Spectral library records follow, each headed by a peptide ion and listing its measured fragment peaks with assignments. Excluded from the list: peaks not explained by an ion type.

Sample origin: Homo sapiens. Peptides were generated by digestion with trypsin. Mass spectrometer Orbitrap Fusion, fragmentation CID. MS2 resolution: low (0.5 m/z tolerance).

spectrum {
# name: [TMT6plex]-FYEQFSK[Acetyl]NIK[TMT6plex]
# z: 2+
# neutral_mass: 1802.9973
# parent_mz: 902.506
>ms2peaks
376.2:999 "y1"
540.2:379 "b2"
603.4:485 "y3"
669.3:934 "b3"
773.4:598 "y4"
780.4:409 "b4-NH3"
797.3:707 "b4"
860.4:558 "y5"
893.5:777 "precursor-H2O 2+"
944.4:499 "b5"
1315.6:494 "b8"
}
Certainty: 0.99

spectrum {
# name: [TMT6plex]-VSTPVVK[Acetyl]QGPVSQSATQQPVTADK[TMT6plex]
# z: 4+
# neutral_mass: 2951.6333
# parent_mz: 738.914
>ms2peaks
376.4:242 "y1"
416.2:247 "b2"
430.6:356 "y6 2+"
491.8:999 "b7 2+"
517.3:119 "b3"
556.1:199 "b8 2+"
562.4:323 "y3"
584.5:883 "b9 2+"
614.3:125 "b4"
663.3:479 "y4"
664.3:159 "y4 isotope"
713.3:283 "b5"
714.6:188 "y18 3+"
795.8:160 "y13 2+"
812.6:370 "b6"
859.5:658 "y6"
893.8:511 "y15 2+"
922.2:592 "y16 2+"
982.5:147 "b7"
986.1:261 "y17 2+"
1047.6:335 "b18 2+"
1110.8:135 "b8"
1149.8:123 "b9-H2O"
}
Certainty: 0.99